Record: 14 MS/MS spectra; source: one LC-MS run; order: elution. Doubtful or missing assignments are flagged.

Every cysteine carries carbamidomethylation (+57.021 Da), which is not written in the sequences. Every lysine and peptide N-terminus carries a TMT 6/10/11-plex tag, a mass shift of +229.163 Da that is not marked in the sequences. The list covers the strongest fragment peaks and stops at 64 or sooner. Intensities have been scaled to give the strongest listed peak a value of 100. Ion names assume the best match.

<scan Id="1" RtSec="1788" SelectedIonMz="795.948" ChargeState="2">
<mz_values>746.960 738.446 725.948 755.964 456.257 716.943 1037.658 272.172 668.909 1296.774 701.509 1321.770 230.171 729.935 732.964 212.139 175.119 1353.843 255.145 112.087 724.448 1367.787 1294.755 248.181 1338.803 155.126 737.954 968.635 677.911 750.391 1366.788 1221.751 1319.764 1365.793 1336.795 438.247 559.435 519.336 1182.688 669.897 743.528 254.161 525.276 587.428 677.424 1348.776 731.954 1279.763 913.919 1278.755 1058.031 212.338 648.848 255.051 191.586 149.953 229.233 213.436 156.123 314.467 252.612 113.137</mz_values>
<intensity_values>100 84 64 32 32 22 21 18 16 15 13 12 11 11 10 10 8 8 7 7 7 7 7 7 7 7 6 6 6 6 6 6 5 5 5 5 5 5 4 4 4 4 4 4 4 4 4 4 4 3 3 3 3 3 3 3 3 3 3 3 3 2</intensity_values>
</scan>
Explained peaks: {"175.119": "y1", "272.172": "y2", "456.257": "y4", "587.428": "b1", "743.528": "b2", "968.635": "b4", "254.161": "y2-H2O", "255.145": "y2-NH3", "438.247": "y4-H2O", "525.276": "y5-H3PO4", "750.391": "y7-H3PO4", "1037.658": "b5-H3PO4", "519.336": "b5-H3PO4++", "1221.751": "b7-H3PO4", "559.435": "a1", "746.960": "prec-H3PO4++", "112.087": "R-NH3 immonium", "230.171": "cleaved tag"}
Call: KRPQS(+79.97)PSPR 0.99
Monoisotopic mass: 1589.8809 Da
Bond coverage: 6 of 8
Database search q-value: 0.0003
Measured neutral mass: 1589.881 Da

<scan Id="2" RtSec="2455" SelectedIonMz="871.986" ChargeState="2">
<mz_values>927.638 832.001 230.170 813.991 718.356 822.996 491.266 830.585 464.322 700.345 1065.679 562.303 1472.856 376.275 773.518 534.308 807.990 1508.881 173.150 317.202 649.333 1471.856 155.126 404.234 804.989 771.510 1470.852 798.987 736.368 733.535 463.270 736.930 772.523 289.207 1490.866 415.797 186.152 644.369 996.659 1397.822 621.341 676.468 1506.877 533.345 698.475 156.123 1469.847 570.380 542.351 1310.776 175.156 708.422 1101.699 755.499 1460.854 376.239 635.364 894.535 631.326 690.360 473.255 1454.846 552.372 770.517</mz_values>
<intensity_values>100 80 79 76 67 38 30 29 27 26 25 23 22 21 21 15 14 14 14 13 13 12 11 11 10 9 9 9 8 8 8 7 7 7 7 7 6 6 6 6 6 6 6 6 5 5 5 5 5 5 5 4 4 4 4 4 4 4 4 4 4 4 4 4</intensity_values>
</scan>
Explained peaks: {"376.275": "y1", "733.535": "y2", "830.585": "y3", "927.638": "y4", "317.202": "b1", "404.234": "b2", "491.266": "b3", "562.303": "b4", "649.333": "b5", "996.659": "y5-H3PO4", "542.351": "y6-H3PO4++", "473.255": "b3-H2O", "631.326": "b5-H2O", "718.356": "b6-H3PO4", "635.364": "b9-H3PO4++", "289.207": "a1", "376.239": "a2", "463.270": "a3", "534.308": "a4", "621.341": "a5", "822.996": "prec-H3PO4++", "552.372": "int. PPK", "230.170": "cleaved tag"}
Call: SSSASS(+79.97)PPKK 0.99
Monoisotopic mass: 1741.9584 Da
Bond coverage: 9 of 9
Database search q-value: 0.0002
Measured neutral mass: 1741.957 Da

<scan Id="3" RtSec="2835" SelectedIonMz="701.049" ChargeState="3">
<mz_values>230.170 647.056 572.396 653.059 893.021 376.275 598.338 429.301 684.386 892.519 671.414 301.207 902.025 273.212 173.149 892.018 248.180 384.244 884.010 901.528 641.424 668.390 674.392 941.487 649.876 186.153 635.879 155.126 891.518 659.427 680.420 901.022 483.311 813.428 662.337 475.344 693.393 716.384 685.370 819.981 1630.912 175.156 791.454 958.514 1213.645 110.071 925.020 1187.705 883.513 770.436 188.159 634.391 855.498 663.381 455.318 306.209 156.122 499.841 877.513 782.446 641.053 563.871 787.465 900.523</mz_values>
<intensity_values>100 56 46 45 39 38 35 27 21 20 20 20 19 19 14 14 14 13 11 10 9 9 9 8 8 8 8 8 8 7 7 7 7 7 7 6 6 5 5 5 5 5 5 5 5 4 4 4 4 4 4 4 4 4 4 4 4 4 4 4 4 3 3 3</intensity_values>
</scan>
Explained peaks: {"376.275": "y1", "475.344": "y2", "572.396": "y3", "301.207": "b1", "662.337": "b4", "499.841": "y5-H3PO4++", "563.871": "y6-H3PO4++", "671.414": "y8-H3PO4++", "384.244": "b2-CH4SO", "483.311": "b3-CH4SO", "598.338": "b4-CH4SO", "685.370": "b5-CH4SO", "813.428": "b6-CH4SO", "941.487": "b7-CH4SO", "716.384": "b9-H3PO4++", "273.212": "a1", "668.390": "prec-H3PO4+++", "230.170": "cleaved tag"}
Call: AM(+15.99)VDSQQKS(+79.97)PVK 0.90; alternatively AM(+15.99)VDS(+79.97)QQKSPVK 0.05
Monoisotopic mass: 2100.1259 Da
Bond coverage: 5 of 11
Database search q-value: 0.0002
Measured neutral mass: 2100.125 Da

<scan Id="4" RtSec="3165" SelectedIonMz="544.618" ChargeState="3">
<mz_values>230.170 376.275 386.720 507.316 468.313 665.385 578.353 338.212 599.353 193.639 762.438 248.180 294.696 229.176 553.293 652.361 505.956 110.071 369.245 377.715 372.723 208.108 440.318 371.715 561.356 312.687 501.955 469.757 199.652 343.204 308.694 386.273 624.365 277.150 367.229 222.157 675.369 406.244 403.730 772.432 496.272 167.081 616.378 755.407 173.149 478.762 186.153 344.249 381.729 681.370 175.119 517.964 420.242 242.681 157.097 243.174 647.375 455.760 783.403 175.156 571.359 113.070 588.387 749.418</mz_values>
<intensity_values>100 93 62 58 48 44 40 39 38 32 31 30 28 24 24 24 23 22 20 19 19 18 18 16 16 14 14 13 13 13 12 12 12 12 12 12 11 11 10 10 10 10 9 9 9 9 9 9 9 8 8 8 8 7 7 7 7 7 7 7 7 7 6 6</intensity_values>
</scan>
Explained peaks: {"376.275": "y1", "507.316": "y2", "578.353": "y3", "665.385": "y4", "762.438": "y5", "386.273": "b1", "193.639": "b1++", "243.174": "b2++", "616.378": "b3", "308.694": "b3++", "647.375": "y4-H2O", "468.313": "b2-NH3", "599.353": "b3-NH3", "343.204": "b4-H3PO4++", "772.432": "b5-H3PO4", "386.720": "b5-H3PO4++", "478.762": "b7-H3PO4++", "588.387": "a3", "230.170": "cleaved tag"}
Call: RVMS(+79.97)SPSAMK 0.80; alternatively RVMSS(+79.97)PSAMK 0.15
Measured neutral mass: 1630.832 Da

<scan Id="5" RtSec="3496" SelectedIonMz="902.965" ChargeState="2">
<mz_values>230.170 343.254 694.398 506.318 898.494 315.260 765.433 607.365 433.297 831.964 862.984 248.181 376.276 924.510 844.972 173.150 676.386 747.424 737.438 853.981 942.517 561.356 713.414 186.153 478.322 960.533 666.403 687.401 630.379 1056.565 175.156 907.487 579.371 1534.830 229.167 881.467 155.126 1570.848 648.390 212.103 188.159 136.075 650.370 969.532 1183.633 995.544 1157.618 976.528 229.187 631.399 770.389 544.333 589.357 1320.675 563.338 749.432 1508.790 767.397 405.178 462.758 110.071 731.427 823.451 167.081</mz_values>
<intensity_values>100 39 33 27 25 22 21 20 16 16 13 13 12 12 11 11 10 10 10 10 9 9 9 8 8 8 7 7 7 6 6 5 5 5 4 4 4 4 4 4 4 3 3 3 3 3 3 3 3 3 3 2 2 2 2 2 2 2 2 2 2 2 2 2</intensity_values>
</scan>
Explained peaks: {"376.276": "y1", "433.297": "y2", "561.356": "y3", "648.390": "y4", "343.254": "b1", "506.318": "b2", "607.365": "b3", "694.398": "b4", "765.433": "b5", "976.528": "b7", "544.333": "y3-NH3", "630.379": "y4-H2O", "731.427": "y5-H3PO4", "942.517": "y7-H3PO4", "589.357": "b3-H2O", "676.386": "b4-H2O", "747.424": "b5-H2O", "315.260": "a1", "478.322": "a2", "579.371": "a3", "666.403": "a4", "737.438": "a5", "853.981": "prec-H3PO4++", "212.103": "int. PN", "136.075": "Y immonium", "230.170": "cleaved tag"}
Call: LYTSAPNT(+79.97)SQGK 0.65; alternatively LYTSAPNTS(+79.97)QGK 0.35
Measured neutral mass: 1803.915 Da

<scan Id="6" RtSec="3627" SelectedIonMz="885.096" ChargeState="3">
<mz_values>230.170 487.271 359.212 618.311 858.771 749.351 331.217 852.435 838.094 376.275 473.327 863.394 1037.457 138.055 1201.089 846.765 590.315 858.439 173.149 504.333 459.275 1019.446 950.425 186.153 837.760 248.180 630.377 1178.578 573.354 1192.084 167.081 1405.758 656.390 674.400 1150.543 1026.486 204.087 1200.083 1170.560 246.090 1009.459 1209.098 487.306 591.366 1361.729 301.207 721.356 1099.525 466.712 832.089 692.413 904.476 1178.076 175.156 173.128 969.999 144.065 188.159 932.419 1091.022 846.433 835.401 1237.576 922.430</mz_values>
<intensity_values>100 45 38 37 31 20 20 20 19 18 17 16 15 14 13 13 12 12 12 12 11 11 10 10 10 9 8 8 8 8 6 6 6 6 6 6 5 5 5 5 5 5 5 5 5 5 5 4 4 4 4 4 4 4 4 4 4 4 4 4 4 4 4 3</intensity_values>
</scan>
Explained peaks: {"376.275": "y1", "504.333": "y2", "591.366": "y3", "692.413": "y4", "852.435": "y14++", "359.212": "b1", "487.271": "b2", "618.311": "b3", "749.351": "b4", "863.394": "b5", "950.425": "b6", "1037.457": "b7", "1150.543": "b8", "1237.576": "b9", "487.306": "y2-NH3", "573.354": "y3-H2O", "674.400": "y4-H2O", "1405.758": "y12-H3PO4", "932.419": "b6-H2O", "1019.446": "b7-H2O", "1026.486": "b18-H3PO4++", "331.217": "a1", "459.275": "a2", "590.315": "a3", "721.356": "a4", "835.401": "a5", "922.430": "a6", "1009.459": "a7", "246.090": "int. MN", "230.170": "cleaved tag"}
Call: EQMMNSSISSGSGS(+79.97)LRTSQK 0.35; alternatively EQMMNSSISSGS(+79.97)GSLRTSQK 0.25; alternatively EQMMNSSISS(+79.97)GSGSLRTSQK 0.25
Measured neutral mass: 2652.266 Da

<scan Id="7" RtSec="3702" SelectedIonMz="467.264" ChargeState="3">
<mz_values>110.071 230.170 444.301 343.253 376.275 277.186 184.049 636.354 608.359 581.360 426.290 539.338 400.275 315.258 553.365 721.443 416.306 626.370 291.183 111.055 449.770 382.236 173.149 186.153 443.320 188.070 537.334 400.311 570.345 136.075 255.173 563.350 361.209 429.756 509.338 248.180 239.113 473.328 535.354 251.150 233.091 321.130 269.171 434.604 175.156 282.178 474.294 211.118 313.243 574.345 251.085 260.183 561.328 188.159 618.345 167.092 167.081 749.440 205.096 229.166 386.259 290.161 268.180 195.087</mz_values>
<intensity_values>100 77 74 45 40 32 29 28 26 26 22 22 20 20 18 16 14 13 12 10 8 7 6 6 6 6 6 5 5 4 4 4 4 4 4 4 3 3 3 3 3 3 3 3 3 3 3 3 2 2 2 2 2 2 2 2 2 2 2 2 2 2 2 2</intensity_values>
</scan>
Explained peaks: {"376.275": "y1", "539.338": "y2", "343.253": "b1", "444.301": "b2", "581.360": "b3", "291.183": "b3++", "608.359": "y3-H3PO4", "721.443": "y4-H3PO4", "429.756": "y5-H3PO4++", "426.290": "b2-H2O", "563.350": "b3-H2O", "282.178": "b3-H2O++", "382.236": "b5-H3PO4++", "315.258": "a1", "416.306": "a2", "553.365": "a3", "434.604": "prec-H3PO4+++", "211.118": "int. TH-CO", "239.113": "int. TH", "251.150": "int. HL", "110.071": "H immonium", "136.075": "Y immonium", "230.170": "cleaved tag"}
Call: LTHLS(+79.97)YK 0.90
Monoisotopic mass: 1398.7678 Da
Bond coverage: 5 of 6
Measured neutral mass: 1398.770 Da

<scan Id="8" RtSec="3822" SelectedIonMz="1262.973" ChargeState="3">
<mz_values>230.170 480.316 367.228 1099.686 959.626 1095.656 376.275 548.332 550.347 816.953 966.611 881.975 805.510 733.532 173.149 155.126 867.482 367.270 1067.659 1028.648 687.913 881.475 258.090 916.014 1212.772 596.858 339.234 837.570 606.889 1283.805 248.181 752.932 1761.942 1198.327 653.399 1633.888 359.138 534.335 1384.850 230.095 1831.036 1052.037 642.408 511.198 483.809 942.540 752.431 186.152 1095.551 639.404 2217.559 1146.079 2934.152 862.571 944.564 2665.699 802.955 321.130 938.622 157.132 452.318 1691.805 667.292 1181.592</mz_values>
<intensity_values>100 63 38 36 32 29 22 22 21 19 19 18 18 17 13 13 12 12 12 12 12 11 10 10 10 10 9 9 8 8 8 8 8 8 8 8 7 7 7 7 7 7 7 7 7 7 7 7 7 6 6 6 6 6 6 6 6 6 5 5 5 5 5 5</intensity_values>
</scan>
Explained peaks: {"376.275": "y1", "733.532": "y2", "367.270": "y2++", "862.571": "y3", "959.626": "y4", "367.228": "b1", "480.316": "b2", "837.570": "b3", "966.611": "b4", "483.809": "b4++", "1095.656": "b5", "548.332": "b5++", "596.858": "b6++", "653.399": "b7++", "1028.648": "y5-H3PO4", "1099.686": "y6-H3PO4", "550.347": "y6-H3PO4++", "1212.772": "y7-H3PO4", "606.889": "y7-H3PO4++", "1283.805": "y8-H3PO4", "642.408": "y8-H3PO4++", "1384.850": "y9-H3PO4", "687.913": "b8-H3PO4++", "752.431": "b9-H3PO4++", "816.953": "b10-H3PO4++", "1761.942": "b11-H3PO4", "881.475": "b11-H3PO4++", "339.234": "a1", "452.318": "a2", "938.622": "a4", "1067.659": "a5", "230.095": "int. PC-CO", "258.090": "int. PC", "359.138": "int. PCT", "230.170": "cleaved tag", "752.932": "b9-H3PO4++ isotope", "881.975": "b11-H3PO4++ isotope"}
Call: HIKEEPLS(+79.97)EEEPCTSTAIAS(+79.97)PEKK 0.99
Monoisotopic mass: 3785.9011 Da
Bond coverage: 11 of 23
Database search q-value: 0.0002
Measured neutral mass: 3785.897 Da

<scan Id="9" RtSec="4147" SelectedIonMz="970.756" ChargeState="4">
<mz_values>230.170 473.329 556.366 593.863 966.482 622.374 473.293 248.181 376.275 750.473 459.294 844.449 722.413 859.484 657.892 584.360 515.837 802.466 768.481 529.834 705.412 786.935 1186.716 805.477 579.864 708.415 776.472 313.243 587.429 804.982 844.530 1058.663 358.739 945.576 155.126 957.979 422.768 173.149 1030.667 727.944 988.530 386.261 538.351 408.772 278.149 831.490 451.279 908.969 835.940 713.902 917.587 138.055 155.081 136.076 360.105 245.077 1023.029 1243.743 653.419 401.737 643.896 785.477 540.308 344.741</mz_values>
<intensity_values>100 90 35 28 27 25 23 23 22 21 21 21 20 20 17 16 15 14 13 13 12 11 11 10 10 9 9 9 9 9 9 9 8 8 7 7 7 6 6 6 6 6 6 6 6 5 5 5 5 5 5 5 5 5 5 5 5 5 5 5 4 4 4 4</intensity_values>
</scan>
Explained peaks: {"376.275": "y1", "473.329": "y2", "587.429": "b1", "358.739": "b2++", "844.530": "b3", "422.768": "b3++", "945.576": "b4", "473.293": "b4++", "1058.663": "b5", "529.834": "b5++", "1186.716": "b6", "593.863": "b6++", "1243.743": "b7", "622.374": "b7++", "657.892": "b8++", "722.413": "b9++", "786.935": "b10++", "844.449": "b11++", "908.969": "b12++", "966.482": "b13++", "1023.029": "b14++", "556.366": "y3-H3PO4", "653.419": "y4-H3PO4", "750.473": "y5-H3PO4", "727.944": "y9-H3PO4++", "776.472": "y10-H3PO4++", "804.982": "y11-H3PO4++", "713.902": "b9-NH3++", "835.940": "b11-NH3++", "957.979": "b13-NH3++", "917.587": "a4", "1030.667": "a5", "155.081": "int. GP", "245.077": "int. ED", "360.105": "int. DED", "705.412": "int. PSYK", "802.466": "int. PPSYK", "136.076": "Y immonium", "230.170": "cleaved tag", "805.477": "y11-H3PO4++ isotope"}
Call: KEQTLQGAEEDEDLEGPPSYKPPT(+79.97)PK 0.90; alternatively KEQTLQGAEEDEDLEGPPS(+79.97)YKPPTPK 0.05
Monoisotopic mass: 3879.0002 Da
Bond coverage: 16 of 25
Measured neutral mass: 3878.995 Da

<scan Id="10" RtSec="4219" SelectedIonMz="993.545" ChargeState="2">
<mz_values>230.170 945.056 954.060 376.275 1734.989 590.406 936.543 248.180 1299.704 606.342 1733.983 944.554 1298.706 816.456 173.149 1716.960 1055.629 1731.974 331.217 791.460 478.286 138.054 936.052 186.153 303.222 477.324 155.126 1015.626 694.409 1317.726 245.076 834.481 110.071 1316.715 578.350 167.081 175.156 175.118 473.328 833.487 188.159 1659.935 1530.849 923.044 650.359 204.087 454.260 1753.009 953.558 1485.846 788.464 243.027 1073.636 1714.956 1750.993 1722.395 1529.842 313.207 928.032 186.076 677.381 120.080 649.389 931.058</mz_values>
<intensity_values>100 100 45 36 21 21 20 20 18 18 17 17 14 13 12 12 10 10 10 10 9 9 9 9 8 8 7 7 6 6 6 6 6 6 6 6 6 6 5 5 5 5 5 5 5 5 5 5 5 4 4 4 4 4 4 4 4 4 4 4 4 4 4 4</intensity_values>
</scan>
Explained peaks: {"376.275": "y1", "477.324": "y2", "590.406": "y3", "331.217": "b1", "478.286": "b2", "606.342": "b3", "677.381": "b4", "833.487": "b5", "1055.629": "y8-H3PO4", "816.456": "b5-NH3", "1298.706": "b10-H3PO4", "303.222": "a1", "578.350": "a3", "649.389": "a4", "944.554": "prec-H3PO4++", "120.080": "F immonium", "230.170": "cleaved tag", "1299.704": "b10-H3PO4 isotope"}
Call: TFQARPLS(+79.97)ADLTK 0.99
Monoisotopic mass: 1985.0753 Da
Bond coverage: 8 of 12
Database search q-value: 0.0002
Measured neutral mass: 1985.075 Da

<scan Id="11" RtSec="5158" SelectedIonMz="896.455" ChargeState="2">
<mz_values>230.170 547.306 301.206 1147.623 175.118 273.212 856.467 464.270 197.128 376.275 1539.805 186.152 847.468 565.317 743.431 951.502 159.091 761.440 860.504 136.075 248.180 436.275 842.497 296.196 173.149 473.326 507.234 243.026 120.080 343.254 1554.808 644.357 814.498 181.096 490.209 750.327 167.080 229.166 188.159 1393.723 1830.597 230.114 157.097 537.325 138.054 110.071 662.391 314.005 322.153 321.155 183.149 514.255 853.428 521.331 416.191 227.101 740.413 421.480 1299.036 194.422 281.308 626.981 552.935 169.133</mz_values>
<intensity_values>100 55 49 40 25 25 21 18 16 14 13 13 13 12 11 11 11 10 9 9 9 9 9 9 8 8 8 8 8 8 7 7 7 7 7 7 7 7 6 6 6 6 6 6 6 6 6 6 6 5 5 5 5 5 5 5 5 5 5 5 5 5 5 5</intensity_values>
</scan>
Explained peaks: {"175.118": "y1", "951.502": "y7", "1147.623": "y9", "301.206": "b1", "464.270": "b2", "321.155": "y2-NH3", "507.234": "y3-NH3", "1393.723": "y11-H3PO4", "547.306": "b3-H3PO4", "644.357": "b4-H3PO4", "743.431": "b5-H3PO4", "842.497": "b6-H3PO4", "273.212": "a1", "436.275": "a2", "847.468": "prec-H3PO4++", "169.133": "int. PV-CO", "197.128": "int. PV", "230.114": "int. TQ", "296.196": "int. PVV", "416.191": "int. TQW", "136.075": "Y immonium", "159.091": "W immonium", "230.170": "cleaved tag"}
Call: AYT(+79.97)PVVVTQWYR 0.99
Monoisotopic mass: 1790.8960 Da
Bond coverage: 5 of 11
Measured neutral mass: 1790.895 Da

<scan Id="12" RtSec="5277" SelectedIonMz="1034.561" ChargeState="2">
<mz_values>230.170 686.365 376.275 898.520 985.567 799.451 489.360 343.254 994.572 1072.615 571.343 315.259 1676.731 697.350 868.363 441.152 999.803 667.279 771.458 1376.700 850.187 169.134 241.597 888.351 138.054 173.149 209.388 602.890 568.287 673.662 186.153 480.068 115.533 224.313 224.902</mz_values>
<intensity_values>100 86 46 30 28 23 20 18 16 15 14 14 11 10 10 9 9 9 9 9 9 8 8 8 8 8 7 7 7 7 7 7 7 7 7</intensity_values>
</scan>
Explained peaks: {"376.275": "y1", "489.360": "y2", "343.254": "b1", "571.343": "b3", "686.365": "b4", "799.451": "b5", "898.520": "b6", "1072.615": "y8-H3PO4", "315.259": "a1", "771.458": "a5", "985.567": "prec-H3PO4++", "230.170": "cleaved tag"}
Call: LNNDLVGS(+79.97)TENLLK 0.55; alternatively LNNDLVGST(+79.97)ENLLK 0.40
Measured neutral mass: 2067.107 Da

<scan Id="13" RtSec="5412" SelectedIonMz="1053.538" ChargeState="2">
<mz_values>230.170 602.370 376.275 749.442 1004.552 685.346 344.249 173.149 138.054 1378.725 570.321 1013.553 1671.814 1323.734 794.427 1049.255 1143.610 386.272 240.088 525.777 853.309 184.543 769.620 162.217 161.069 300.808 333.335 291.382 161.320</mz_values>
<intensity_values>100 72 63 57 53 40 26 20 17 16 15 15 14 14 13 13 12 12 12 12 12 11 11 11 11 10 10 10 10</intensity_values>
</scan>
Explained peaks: {"376.275": "y1", "602.370": "y3", "749.442": "y4", "1323.734": "y9", "386.272": "b1", "570.321": "b3-H3PO4", "685.346": "b4-H3PO4", "1004.552": "prec-H3PO4++", "230.170": "cleaved tag"}
Call: RDS(+79.97)DSFLNIFPEK 0.98
Monoisotopic mass: 2105.0600 Da
Bond coverage: 5 of 12
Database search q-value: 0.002
Measured neutral mass: 2105.061 Da

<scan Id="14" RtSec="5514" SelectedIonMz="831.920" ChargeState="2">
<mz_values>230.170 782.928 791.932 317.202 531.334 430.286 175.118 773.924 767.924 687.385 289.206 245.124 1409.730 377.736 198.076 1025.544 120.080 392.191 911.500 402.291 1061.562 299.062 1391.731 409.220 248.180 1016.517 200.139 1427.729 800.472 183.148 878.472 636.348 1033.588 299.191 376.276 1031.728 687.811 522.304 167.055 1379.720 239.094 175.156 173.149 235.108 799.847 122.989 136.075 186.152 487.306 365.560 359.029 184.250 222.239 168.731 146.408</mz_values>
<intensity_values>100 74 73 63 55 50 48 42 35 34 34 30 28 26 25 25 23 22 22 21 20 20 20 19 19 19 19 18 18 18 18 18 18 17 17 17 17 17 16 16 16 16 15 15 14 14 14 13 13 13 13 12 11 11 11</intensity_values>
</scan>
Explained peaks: {"175.118": "y1", "409.220": "y3", "522.304": "y4", "636.348": "y5", "878.472": "y7", "317.202": "b1", "430.286": "b2", "531.334": "b3", "245.124": "y2-NH3", "392.191": "y3-NH3", "687.385": "b5-H3PO4", "800.472": "b6-H3PO4", "289.206": "a1", "402.291": "a2", "782.928": "prec-H3PO4++", "120.080": "F immonium", "230.170": "cleaved tag"}
Call: SLTSS(+79.97)LENIFSR 0.75; alternatively SLTS(+79.97)SLENIFSR 0.25
Measured neutral mass: 1661.825 Da

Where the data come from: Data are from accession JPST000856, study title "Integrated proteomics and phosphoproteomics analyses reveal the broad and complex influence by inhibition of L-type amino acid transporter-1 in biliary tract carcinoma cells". Sample source (organism): Homo sapiens. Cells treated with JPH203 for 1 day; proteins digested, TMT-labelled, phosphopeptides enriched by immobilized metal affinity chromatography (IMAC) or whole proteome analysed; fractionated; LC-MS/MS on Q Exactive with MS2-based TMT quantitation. Conditions of this sample: strain: HuCCT1; material: biliary tract cancer cells; extract: IMAC phosphopeptide enrichment. Peptides were generated by digestion with trypsin. The instrument in this experiment was Q Exactive.